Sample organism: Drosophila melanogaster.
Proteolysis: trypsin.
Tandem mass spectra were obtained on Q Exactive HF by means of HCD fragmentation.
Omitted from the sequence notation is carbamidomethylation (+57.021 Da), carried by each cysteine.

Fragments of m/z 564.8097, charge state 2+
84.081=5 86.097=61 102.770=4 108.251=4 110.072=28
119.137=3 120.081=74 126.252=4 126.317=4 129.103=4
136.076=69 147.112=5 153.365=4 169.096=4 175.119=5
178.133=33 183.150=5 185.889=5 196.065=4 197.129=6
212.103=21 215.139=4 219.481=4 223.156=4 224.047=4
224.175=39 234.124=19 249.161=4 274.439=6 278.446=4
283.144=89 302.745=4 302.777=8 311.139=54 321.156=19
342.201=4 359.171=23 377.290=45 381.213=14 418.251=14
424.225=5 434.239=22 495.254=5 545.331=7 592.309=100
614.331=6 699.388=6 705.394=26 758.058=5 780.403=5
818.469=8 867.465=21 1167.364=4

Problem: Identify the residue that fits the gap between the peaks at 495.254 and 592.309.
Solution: The match is proline (P): gap 97.055, residue mass 97.053.

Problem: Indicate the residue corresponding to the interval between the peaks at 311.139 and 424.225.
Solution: For a gap of 113.086, the match is leucine or isoleucine (L/I), with residue mass 113.084.

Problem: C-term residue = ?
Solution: K, lysine.

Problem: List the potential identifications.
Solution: FYIIPNFSK
Estimated probability: 99%

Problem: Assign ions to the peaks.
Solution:
* 84.081 = immonium K-NH3
* 86.097 = immonium L/I
* 120.081 = immonium F
* 129.103 = y1-H2O
* 136.076 = immonium Y
* 147.112 = y1
* 212.103 = internal PN
* 283.144 = a2
* 311.139 = b2
* 359.171 = internal PNF
* 381.213 = y3
* 424.225 = b3
* 495.254 = y4
* 592.309 = y5
* 705.394 = y6
* 818.469 = y7

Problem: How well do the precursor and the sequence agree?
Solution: By calculation the m/z is 564.8080, which means an error of +2.9 ppm.